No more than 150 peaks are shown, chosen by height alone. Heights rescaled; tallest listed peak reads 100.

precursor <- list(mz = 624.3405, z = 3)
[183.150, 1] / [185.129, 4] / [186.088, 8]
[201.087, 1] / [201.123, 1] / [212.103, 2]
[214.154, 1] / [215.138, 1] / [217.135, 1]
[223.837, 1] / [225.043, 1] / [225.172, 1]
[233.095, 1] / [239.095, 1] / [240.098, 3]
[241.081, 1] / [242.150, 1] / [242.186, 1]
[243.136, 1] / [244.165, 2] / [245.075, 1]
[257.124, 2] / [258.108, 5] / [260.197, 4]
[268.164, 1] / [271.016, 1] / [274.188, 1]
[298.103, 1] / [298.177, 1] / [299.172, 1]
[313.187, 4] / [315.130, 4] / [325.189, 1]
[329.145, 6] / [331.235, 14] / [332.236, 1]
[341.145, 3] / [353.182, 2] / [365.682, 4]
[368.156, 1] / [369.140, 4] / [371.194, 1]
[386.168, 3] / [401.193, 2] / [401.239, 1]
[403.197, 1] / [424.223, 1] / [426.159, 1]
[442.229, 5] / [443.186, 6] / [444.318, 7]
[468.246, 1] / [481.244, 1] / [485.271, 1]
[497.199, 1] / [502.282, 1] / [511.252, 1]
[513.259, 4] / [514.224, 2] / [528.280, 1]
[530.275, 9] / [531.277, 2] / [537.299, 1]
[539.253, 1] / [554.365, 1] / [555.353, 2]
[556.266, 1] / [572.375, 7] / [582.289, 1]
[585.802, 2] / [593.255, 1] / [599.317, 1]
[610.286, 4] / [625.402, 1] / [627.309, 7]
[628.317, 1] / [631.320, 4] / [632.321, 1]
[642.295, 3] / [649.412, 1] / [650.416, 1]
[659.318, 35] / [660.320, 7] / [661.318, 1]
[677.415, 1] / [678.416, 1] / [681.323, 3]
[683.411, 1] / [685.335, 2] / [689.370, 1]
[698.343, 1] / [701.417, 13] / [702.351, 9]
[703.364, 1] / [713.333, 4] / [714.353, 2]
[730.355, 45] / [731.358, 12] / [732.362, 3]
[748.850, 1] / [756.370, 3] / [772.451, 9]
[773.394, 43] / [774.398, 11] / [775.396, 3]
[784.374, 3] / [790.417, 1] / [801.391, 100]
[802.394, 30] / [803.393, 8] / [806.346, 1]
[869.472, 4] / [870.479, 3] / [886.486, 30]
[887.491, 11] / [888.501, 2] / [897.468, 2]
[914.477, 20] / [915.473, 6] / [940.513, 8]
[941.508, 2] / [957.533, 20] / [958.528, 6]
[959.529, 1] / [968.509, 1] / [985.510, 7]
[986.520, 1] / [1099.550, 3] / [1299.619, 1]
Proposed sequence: RLMEEAAIANAEQIALK [near certain]
Calculated monoisotopic mass: 1869.9982 Da
Mass error: +0.8 ppm
Matched intensity: 86%
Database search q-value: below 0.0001
Species: Leishmania mexicana
Assigned peaks:
260.197	y2
331.235	y3
444.318	y4
572.375	y5
701.417	y6
772.451	y7
886.486	y8
957.533	y9
401.239	b3
201.123	b3^2
530.275	b4
659.318	b5
730.355	b6
365.682	b6^2
801.391	b7
401.193	b7^2
914.477	b8
985.510	b9
1099.550	b10
585.802	b11^2
1299.619	b12
714.353	b13^2
242.186	y2-H2O
555.353	y5-NH3
683.411	y6-H2O
869.472	y8-NH3
940.513	y9-NH3
257.124	b4-NH3^2
642.295	b5-NH3
713.333	b6-NH3
784.374	b7-NH3
502.282	a4
631.320	a5
773.394	a7
185.129	internal AI
186.088	internal AN
201.087	internal EA
214.154	internal QI-CO
240.098	internal EQ-H2O
242.150	internal QI
258.108	internal EQ
299.172	internal IAN
313.187	internal QIA
315.130	internal NAE
329.145	internal AEQ
353.182	internal EQI-H2O
371.194	internal EQI
386.168	internal ANAE
442.229	internal AEQI
443.186	internal NAEQ
332.236	y3 iso1
531.277	b4 iso1
632.321	a5 iso1
660.320	b5 iso1
661.318	b5 iso2
731.358	b6 iso1
732.362	b6 iso2
774.398	a7 iso1
775.396	a7 iso2
802.394	b7 iso1
803.393	b7 iso2
870.479	y8-NH3 iso1
887.491	y8 iso1
888.501	y8 iso2
915.473	b8 iso1
941.508	y9-NH3 iso1
958.528	y9 iso1
959.529	y9 iso2
986.520	b9 iso1

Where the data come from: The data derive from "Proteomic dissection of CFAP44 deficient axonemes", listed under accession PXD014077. Organism of origin: Leishmania mexicana MHOM/GT/2001/U1103. The study asks how loss of the axonemal protein CFAP44 changes the protein composition of the Leishmania mexicana flagellar axoneme. Flagellar skeletons were purified from CFAP44 knockout promastigotes and the parental Cas9 T7 line and compared by label-free quantitative proteomics. Sample conditions: strain: MHOM/GT/2001/U1103 Cas9 T7; material: flagellar skeletons (axonemes) of promastigotes; genotype: parental (Cas9 T7); extract: detergent- and salt-insoluble flagellar skeleton fraction. The peptides come from proteins digested with trypsin. Fragmentation was carried out by HCD, with Q Exactive as the instrument.